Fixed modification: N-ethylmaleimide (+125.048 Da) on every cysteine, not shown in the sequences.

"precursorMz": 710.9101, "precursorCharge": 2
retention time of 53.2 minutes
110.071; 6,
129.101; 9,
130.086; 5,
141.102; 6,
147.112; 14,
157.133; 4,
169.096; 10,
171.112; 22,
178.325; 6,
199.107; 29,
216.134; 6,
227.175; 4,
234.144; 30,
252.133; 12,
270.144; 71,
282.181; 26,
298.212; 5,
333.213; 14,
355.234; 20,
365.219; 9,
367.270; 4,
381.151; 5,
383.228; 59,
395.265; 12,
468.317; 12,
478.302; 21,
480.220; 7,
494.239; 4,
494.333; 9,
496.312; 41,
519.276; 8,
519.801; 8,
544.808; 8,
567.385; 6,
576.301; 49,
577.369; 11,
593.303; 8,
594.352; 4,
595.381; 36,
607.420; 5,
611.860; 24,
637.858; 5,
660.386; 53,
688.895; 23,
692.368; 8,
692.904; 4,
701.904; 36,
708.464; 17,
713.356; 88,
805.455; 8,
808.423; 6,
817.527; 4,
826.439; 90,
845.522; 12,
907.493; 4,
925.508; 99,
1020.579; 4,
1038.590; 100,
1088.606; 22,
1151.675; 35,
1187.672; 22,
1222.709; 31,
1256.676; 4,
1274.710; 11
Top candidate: TPALLVLHGGEVSK (confident)
Molecular formula: C64H109N17O19 | Precursor mass error: -2.1 ppm | Intensity explained: 94% | Neutral mass: 1419.806 Da | Order taken from the database: G10-E11
Ion assignments:
110.071; 6 = Imm-H,
129.101; 9 = y1-H2O,
130.086; 5 = y1-NH3,
141.102; 6 = internal-PA-CO,
147.112; 14 = y1,
157.133; 4 = none,
169.096; 10 = internal-PA,
171.112; 22 = a2,
178.325; 6 = none,
199.107; 29 = b2,
216.134; 6 = y2-H2O,
227.175; 4 = internal-LL,
234.144; 30 = y2,
252.133; 12 = b3-H2O,
270.144; 71 = b3,
282.181; 26 = internal-PAL,
298.212; 5 = internal-ALL,
333.213; 14 = y3,
355.234; 20 = a4,
365.219; 9 = b4-H2O,
367.270; 4 = none,
381.151; 5 = internal-HGGE,
383.228; 59 = b4,
395.265; 12 = internal-PALL,
468.317; 12 = a5,
478.302; 21 = b5-H2O,
480.220; 7 = none,
494.239; 4 = none,
494.333; 9 = internal-PALLV,
496.312; 41 = b5,
519.276; 8 = y5,
519.801; 8 = y10++,
544.808; 8 = b11++,
567.385; 6 = a6,
576.301; 49 = y6,
577.369; 11 = b6-H2O,
593.303; 8 = none,
594.352; 4 = none,
595.381; 36 = b6,
607.420; 5 = internal-PALLVL,
611.860; 24 = y12++,
637.858; 5 = b13++,
660.386; 53 = y13++,
688.895; 23 = none,
692.368; 8 = none,
692.904; 4 = none,
701.904; 36 = prec-H2O++,
708.464; 17 = b7,
713.356; 88 = y7,
805.455; 8 = none,
808.423; 6 = y8-H2O,
817.527; 4 = a8,
826.439; 90 = y8,
845.522; 12 = b8,
907.493; 4 = y9-H2O,
925.508; 99 = y9,
1020.579; 4 = y10-H2O,
1038.590; 100 = y10,
1088.606; 22 = b11,
1151.675; 35 = y11,
1187.672; 22 = b12,
1222.709; 31 = y12,
1256.676; 4 = none,
1274.710; 11 = b13

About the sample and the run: Organisms in this study: Yarrowia lipolytica and Rhodotorula toruloides. Recorded for this sample: strain: IFO0880; material: cells; method: label-free data-dependent acquisition, Orbitrap Fusion Lumos. Enzyme used for proteolysis: trypsin. Which fragmentation method? HCD.